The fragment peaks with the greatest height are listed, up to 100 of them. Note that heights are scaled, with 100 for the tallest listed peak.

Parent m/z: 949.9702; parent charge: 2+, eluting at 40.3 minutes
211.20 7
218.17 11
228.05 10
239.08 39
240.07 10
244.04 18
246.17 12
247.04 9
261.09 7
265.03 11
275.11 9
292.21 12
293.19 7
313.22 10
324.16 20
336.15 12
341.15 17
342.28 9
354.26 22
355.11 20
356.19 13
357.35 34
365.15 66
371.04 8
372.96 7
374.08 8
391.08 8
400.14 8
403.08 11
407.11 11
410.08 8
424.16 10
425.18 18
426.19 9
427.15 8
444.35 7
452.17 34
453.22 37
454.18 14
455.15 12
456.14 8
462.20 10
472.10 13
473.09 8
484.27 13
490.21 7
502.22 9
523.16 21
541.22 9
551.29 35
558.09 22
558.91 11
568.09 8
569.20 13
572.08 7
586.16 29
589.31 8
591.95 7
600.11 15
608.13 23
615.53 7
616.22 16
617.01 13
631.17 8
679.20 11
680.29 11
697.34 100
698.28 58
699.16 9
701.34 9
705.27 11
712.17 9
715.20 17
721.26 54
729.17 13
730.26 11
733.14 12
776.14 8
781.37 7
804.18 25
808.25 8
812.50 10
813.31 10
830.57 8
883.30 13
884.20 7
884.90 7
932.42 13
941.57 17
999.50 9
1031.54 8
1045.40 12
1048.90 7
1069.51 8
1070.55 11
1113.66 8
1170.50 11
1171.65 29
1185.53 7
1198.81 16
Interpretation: HTDVYLTWGEPPEQVK
Reliability: 0.99
PTMs: none; Elemental formula: C87H127N21O27; Matched intensity: 25%; Bond coverage: 9 of 15; Source protein: Alkanesulfonate monooxygenase (ssuD, P40402); Residues: 188-203; Taxon: Bacillus subtilis
Peak assignments: 246.17: y_2+, 374.08: y_3+, 697.34: y_6+, 883.30: y_8+, 1069.51: y_9+, 1170.50: y_10+, 239.08: b_2+, 453.22: b_4+, 616.22: b_5+, 336.15: b_3-H2O+, 1185.53: b_10-NH3+, 211.20: a_2+, 425.18: a_4+, 701.34: a_6+, 454.18: b_4+ iso1, 698.28: y_6+ iso1, 884.20: y_8+ iso1

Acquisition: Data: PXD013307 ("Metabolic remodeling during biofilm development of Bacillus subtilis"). The sample comes from Bacillus subtilis subsp. subtilis NCIB 3610 = ATCC 6051 = DSM 10. The digestion used trypsin. The data were collected using HCD fragmentation. Fragments were measured at unit resolution, so match them within 0.5 m/z.